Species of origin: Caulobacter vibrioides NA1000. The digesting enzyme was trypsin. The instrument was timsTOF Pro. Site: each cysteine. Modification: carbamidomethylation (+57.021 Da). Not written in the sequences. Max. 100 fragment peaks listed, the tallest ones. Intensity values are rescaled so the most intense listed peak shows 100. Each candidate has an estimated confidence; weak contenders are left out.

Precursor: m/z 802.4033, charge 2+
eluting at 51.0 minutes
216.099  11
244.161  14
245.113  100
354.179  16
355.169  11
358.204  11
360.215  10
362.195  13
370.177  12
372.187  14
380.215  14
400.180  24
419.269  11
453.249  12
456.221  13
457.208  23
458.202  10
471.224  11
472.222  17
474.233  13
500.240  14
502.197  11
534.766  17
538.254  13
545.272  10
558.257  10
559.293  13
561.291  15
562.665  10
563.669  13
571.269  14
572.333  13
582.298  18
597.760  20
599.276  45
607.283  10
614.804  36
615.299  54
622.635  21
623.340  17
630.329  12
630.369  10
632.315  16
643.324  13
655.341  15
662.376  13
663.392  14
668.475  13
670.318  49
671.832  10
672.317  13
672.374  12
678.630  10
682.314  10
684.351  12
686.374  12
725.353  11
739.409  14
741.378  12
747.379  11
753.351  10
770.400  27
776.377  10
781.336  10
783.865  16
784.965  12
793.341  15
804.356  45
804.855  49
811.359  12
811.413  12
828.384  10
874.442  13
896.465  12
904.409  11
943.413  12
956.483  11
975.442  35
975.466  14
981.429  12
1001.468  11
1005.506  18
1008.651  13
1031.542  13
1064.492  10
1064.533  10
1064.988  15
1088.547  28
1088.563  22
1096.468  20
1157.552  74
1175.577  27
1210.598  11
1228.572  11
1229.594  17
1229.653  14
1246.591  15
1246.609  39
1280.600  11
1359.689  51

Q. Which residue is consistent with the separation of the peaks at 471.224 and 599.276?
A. The gap equals 128.052 and corresponds to glutamine (Q), which has a residue mass of 128.059.

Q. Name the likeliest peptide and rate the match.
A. AAADAAQATGFLSALPE (99%)

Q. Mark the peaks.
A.
m/z 245.11: y2
m/z 358.20: y3
m/z 372.19: a5
m/z 400.18: b5
m/z 471.22: b6
m/z 599.28: b7
m/z 670.32: b8
m/z 753.35: b9-H2O
m/z 811.36: b10-NH3
m/z 828.38: b10
m/z 975.44: b11
m/z 1005.51: y10
m/z 1088.55: b12
m/z 1157.55: b13-H2O
m/z 1175.58: b13
m/z 1228.57: b14-H2O
m/z 1229.59: b14-NH3
m/z 1246.61: b14
m/z 1359.69: b15

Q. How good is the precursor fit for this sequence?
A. Calculated m/z 802.4018 implies an error of +1.9 ppm.

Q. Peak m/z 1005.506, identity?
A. The ion y10 accounts for m/z 1005.506: the last 10 residues (ATGFLSALPE), charge 1+.

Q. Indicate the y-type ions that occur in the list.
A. y2, y3 and y10.

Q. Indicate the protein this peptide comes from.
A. Multidrug/protein/lipid ABC transporter family, ATP-binding and permease protein (CCNA_03383, A0A0H3CD50), residues 484 to 500.